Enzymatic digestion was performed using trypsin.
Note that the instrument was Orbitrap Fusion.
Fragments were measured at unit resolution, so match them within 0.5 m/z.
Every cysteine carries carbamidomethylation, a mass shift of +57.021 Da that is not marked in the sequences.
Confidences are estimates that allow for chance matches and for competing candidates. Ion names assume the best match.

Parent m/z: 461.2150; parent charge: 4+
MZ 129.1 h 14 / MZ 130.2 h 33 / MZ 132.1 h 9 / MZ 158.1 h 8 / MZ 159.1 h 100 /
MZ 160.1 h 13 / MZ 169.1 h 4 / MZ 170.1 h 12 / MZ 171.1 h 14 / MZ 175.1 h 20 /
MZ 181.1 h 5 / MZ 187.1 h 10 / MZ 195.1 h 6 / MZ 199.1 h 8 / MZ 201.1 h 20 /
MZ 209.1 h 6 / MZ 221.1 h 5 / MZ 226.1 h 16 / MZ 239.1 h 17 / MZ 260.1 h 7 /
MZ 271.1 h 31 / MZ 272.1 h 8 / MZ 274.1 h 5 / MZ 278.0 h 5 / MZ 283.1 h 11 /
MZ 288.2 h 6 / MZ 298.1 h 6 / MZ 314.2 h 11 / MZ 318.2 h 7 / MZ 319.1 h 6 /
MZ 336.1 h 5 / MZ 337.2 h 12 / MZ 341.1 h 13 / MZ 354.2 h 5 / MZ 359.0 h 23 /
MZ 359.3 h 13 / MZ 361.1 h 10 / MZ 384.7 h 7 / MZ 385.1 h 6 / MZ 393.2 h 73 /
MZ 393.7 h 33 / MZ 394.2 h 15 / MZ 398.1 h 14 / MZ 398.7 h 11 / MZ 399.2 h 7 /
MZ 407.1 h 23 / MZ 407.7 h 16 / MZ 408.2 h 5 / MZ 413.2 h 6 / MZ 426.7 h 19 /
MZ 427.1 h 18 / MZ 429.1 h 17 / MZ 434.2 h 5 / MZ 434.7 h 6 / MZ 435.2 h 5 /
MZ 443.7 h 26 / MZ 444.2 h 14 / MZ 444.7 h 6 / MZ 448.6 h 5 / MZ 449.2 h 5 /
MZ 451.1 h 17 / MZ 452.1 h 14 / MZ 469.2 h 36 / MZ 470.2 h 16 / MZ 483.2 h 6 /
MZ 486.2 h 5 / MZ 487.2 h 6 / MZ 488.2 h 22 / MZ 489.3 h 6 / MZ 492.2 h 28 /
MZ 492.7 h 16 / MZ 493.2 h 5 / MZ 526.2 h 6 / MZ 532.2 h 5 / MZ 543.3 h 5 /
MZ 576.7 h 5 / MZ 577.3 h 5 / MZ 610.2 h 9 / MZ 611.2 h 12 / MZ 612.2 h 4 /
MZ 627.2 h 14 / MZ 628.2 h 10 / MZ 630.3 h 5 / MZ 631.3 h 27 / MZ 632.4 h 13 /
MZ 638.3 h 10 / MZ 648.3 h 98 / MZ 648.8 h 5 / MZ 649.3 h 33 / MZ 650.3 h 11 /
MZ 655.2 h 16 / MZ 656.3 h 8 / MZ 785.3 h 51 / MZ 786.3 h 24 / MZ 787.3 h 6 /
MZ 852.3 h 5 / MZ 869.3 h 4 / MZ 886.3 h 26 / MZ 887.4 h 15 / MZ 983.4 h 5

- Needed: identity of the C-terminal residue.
  Arginine [R].

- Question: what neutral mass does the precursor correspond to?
  1840.831 Da, where the mass equals 4 times (m/z − 1.00728).

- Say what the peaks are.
  175.1 is y1 +R, 288.2 is y2 +L, 359.3 is y3 +A, 488.2 is y4 +E, 648.3 is y5 +C, 785.3 is y6 +H, 393.2 is y6^2, 886.3 is y7 +T, 443.7 is y7^2, 983.4 is y8 +P, 492.2 is y8^2, 487.2 is b4, 337.2 is b5^2 +W, 271.1 is y2-NH3, 630.3 is y5-H2O, 869.3 is y7-NH3, 354.2 is b3-H2O, 469.2 is b4-H2O, 655.2 is b5-H2O, 159.1 is immonium W, 489.3 is y4 iso1, 656.3 is b5-H2O iso1, 786.3 is y6 iso1, 887.4 is y7 iso1

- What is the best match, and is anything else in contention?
  ENKDWWPTHCEALR [firm, 99%]

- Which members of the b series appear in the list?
  b4 and b5.

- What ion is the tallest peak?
  Ion: immonium W. m/z: 159.1. Corresponds to the immonium ion of tryptophan.

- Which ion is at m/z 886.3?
  The ion y7 gives the peak at m/z 886.3; it corresponds to the last 7 residues (THCEALR), charge 1+.

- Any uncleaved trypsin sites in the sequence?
  Uncut after K3; total 1.